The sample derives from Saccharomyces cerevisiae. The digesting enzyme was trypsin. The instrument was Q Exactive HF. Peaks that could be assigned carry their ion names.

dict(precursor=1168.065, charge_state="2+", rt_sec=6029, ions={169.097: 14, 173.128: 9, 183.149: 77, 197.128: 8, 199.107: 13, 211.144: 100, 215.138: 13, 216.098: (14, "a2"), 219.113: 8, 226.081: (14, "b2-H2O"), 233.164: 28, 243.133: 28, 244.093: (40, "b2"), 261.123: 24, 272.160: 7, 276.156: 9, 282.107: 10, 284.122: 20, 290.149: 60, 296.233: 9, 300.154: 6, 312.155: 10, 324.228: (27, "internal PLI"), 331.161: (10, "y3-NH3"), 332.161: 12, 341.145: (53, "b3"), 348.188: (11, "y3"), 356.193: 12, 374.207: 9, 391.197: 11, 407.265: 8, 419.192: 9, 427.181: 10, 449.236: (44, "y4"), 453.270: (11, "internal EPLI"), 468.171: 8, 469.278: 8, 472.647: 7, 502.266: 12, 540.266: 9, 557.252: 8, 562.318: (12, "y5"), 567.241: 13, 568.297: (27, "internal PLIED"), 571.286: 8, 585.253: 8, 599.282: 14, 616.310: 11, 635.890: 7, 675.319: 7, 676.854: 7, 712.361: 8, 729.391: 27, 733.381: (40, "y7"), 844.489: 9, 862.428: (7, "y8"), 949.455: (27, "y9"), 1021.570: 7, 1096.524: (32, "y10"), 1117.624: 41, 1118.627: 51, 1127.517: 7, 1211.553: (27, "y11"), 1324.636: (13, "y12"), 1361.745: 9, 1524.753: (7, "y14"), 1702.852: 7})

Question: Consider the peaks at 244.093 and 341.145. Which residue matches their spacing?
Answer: Observed difference: 97.052. Matching residue: proline (P). Residue mass: 97.053.

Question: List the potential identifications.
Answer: NEPLIEDSLLDFSEGNLTNSK, probability 99%